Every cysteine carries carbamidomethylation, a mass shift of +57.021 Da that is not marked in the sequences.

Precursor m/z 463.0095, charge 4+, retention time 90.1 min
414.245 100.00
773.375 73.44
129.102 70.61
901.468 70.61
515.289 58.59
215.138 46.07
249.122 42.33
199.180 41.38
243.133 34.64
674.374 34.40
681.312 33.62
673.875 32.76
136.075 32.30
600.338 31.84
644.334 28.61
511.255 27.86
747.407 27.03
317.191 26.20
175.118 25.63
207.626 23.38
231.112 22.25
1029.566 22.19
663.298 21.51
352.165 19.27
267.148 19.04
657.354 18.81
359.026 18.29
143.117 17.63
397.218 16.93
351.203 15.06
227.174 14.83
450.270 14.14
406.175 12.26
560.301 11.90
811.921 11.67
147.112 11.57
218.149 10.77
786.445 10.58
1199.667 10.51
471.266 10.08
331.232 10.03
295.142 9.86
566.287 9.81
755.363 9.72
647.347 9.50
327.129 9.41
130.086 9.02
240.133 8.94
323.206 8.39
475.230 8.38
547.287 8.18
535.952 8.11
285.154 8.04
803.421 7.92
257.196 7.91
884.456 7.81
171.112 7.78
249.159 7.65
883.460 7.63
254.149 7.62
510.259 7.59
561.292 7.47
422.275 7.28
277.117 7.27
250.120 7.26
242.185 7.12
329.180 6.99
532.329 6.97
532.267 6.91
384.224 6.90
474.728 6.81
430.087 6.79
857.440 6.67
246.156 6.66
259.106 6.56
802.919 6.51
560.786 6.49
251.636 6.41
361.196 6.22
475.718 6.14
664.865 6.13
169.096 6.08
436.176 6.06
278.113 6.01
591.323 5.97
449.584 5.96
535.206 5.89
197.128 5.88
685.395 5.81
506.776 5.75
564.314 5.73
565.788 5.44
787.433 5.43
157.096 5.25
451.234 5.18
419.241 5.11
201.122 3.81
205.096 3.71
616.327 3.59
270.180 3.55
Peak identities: 175.12 [y1], 246.16 [y2], 317.19 [y3], 414.25 [y4], 207.63 [y4^2], 515.29 [y5], 644.33 [y6], 773.38 [y7], 901.47 [y8], 451.23 [y8^2], 1029.57 [y9], 1199.67 [y11], 600.34 [y11^2], 673.88 [y12^2], 449.58 [y12^3], 747.41 [y13^2], 811.92 [y14^2], 227.17 [b2], 397.22 [y4-NH3], 755.36 [y7-H2O], 883.46 [y8-H2O], 506.78 [y9-NH3^2], 664.87 [y12-H2O^2], 802.92 [y14-H2O^2], 803.42 [y14-NH3^2], 199.18 [a2], 143.12 [GL-CO internal], 169.10 [PA internal], 171.11 [GL internal], 205.10 [FG internal], 215.14 [LE-CO internal], 240.13 [PAA internal], 242.19 [LK internal], 243.13 [LE internal], 249.12 [EF-CO internal], 257.20 [KK internal], 259.11 [EF-H2O internal], 267.15 [FF-CO internal], 277.12 [EF internal], 295.14 [FF internal], 352.17 [FFG internal], 674.37 [y12^2 M+1], 884.46 [y8-H2O M+1]
Match: ILEFFGLKKEETPAAR (firm, 99%)
Modifications: none | Molecular formula: C86H137N21O24 | Precursor mass error: -3.0 ppm | Matched intensity: 61% | Protein match: Protein disulfide-isomerase (MEDL_49254, A0A8S3TYR7) | Protein positions: 297-312 | Observed mass: 1848.009 Da

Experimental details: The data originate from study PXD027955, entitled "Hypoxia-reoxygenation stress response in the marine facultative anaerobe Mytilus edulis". Sample species: Mytilus edulis. Sample details: material: digestive gland mitochondria; extract: phosphoprotein enrichment; treatment: normoxic control. The peptides result from digestion with trypsin. Acquisition was done on Q Exactive.